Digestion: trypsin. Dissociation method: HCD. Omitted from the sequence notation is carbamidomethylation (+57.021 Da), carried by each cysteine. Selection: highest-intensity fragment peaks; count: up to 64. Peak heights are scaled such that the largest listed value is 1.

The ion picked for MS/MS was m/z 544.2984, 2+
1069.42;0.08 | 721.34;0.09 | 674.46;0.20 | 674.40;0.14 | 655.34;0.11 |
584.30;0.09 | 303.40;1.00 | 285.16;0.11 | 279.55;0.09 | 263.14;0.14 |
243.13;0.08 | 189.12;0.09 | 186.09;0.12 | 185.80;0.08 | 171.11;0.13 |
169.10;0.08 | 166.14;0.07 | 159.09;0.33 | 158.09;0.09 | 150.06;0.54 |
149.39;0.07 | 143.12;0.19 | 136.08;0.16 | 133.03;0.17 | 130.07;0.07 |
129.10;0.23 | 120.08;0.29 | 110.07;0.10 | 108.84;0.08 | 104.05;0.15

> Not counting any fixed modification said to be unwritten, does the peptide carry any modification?
No, there is none to report.

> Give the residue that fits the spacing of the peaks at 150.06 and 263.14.
The residue mass of leucine or isoleucine (L/I) is 113.08, which matches the gap of 113.08.

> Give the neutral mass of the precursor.
1086.582 Da, where the mass equals 2 times (m/z − 1.00728).

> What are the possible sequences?
NAVADLAIGLM
Assignment confidence: 0.99

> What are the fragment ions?
imm(M)	104.05
y1	150.06
a2	158.09
b2	186.09
y2	263.14
b3	285.16
b6	584.30
b7	655.34

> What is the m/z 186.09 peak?
The peak at m/z 186.09 is the ion b2, which here means the first 2 residues (NA), charge 1+.

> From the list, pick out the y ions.
y1 and y2.

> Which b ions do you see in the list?
b2, b3, b6 and b7.

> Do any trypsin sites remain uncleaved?
There are none.